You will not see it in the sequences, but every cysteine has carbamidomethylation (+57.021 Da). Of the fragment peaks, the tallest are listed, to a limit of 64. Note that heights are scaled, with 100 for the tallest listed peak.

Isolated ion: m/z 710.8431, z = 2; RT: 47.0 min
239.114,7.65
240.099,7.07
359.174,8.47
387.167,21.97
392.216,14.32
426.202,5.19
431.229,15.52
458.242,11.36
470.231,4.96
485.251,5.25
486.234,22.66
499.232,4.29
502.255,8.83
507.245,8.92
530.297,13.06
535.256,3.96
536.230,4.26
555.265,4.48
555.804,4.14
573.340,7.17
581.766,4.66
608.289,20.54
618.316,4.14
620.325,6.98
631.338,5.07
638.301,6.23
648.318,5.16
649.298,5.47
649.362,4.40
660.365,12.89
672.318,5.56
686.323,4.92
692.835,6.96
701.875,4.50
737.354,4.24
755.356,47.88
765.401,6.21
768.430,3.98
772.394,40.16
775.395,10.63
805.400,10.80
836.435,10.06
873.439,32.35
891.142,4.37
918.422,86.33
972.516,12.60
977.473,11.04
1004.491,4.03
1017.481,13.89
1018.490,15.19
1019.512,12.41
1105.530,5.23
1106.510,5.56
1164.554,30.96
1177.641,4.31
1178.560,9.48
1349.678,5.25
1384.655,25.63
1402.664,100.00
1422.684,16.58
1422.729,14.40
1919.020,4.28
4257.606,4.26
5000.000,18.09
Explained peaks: 239.114 (b2-H2O+), 240.099 (b2-NH3+), 387.167 (b3-NH3+), 392.216 (y4+), 485.251 (b4-H2O+), 486.234 (b4-NH3+), 507.245 (y5+), 608.289 (y6+), 638.301 (y11-NH3++), 648.318 (b5-H2O+), 649.298 (b5-NH3+), 737.354 (y7-H2O+), 755.356 (y7+), 918.422 (y8+), 1017.481 (y9+), 1018.490 (y9+ isotope), 1164.554 (y10+)
Call: QQFVYFTDTSGK
Reliability: very strong
Explained intensity: 38%
Cleavages seen: 7 of 11
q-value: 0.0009
Measured neutral mass: 1419.672 Da
Stretches of unproven order: T9-K12

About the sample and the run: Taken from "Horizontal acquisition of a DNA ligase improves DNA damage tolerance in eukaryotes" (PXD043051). The origin of the sample is Adineta vaga. Conditions of this sample: material: whole animal soluble protein extract. Proteolytic enzyme: trypsin. Acquisition was done on timsTOF Pro.